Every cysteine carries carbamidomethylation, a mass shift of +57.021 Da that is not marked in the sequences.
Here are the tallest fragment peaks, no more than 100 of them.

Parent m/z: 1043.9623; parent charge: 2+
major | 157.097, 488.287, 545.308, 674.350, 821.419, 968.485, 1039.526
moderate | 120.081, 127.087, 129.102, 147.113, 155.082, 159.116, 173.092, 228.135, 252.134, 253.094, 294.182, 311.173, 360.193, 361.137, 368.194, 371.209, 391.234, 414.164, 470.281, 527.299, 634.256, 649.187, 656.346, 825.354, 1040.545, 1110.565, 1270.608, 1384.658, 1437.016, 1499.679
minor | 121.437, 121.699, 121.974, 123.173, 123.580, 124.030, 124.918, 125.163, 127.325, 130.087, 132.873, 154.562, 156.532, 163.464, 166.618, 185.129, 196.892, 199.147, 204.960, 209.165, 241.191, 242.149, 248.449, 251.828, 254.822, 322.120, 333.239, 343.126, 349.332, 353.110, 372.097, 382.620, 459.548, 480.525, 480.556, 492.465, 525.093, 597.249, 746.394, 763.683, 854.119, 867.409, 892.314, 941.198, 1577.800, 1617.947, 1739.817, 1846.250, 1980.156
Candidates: {"[Carbamyl]-LATGSDDNCAAFFEGPPFK": 0.99}
Precursor error: -0.1 ppm | Explained intensity: 62% | Bond coverage: 12 of 18 | Source protein: WD repeat-containing protein 1 (WDR1, O75083) | Position in protein: 162-180 | Observed mass: 2085.910 Da
What each peak is:
120.081	immonium F
127.087	internal-GP-CO
129.102	a1
130.087	y1-NH3
147.113	y1
155.082	internal-GP
157.097	b1
173.092	internal-AT
228.135	b2
252.134	internal-GPP
294.182	y2
311.173	b3-H2O
361.137	internal-TGSD
368.194	b4-H2O
391.234	y3
488.287	y4
545.308	y5
656.346	y6-H2O
674.350	y6
821.419	y7
968.485	y8
1039.526	y9
1110.565	y10

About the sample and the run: Sample: Homo sapiens. Sample details: clinical group: histologically normal; time: adult; material: monocytes; extract: basic reversed-phase peptide fractionation; method: basic reversed-phase fractionation, LTQ Orbitrap Elite; fraction: 27. Digest: trypsin. Fragmentation = HCD.